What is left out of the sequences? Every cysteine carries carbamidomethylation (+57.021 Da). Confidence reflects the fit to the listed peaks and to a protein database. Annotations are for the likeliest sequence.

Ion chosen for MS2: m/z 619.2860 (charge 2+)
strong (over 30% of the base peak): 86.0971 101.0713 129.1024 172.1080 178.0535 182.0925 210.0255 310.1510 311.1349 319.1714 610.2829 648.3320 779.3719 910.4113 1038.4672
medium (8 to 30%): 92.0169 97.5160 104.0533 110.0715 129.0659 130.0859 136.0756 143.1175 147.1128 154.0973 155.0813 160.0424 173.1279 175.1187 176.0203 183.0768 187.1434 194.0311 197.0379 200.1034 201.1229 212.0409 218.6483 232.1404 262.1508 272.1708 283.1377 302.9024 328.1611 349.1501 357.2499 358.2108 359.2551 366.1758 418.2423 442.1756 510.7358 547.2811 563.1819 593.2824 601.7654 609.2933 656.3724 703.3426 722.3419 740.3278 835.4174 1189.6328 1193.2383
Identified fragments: y1 +R at 175.1187; y2 +G at 232.1404; y3 +S at 319.1714; y4 +V at 418.2423; y5 +E at 547.2811; y6 +T at 648.3320; y7 +M at 779.3719; y8 +M at 910.4113; y9 +Q at 1038.4672; b2 +QA at 200.1034; b3 +Q at 328.1611; y9-H2O++ at 510.7358; b2-H2O at 182.0925; b2-NH3 at 183.0768; b3-H2O at 310.1510; b3-NH3 at 311.1349; b4-NH3 at 442.1756; a1 at 101.0713; a2 at 172.1080; prec-H2O++ at 610.2829; immonium M at 104.0533
Sequences that fit:
1. QAQMMTEVSGR (0.99)
Calculated mass: 1236.5591 Da | Measured neutral mass: 1236.557 Da | Order not fixed by the main ion series: Q1-A2

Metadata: In terms of species, the sample is from Arabidopsis thaliana. The sample: material: seedlings, GFP immunoprecipitate. Protease: trypsin. Acquisition was done on Q Exactive Plus.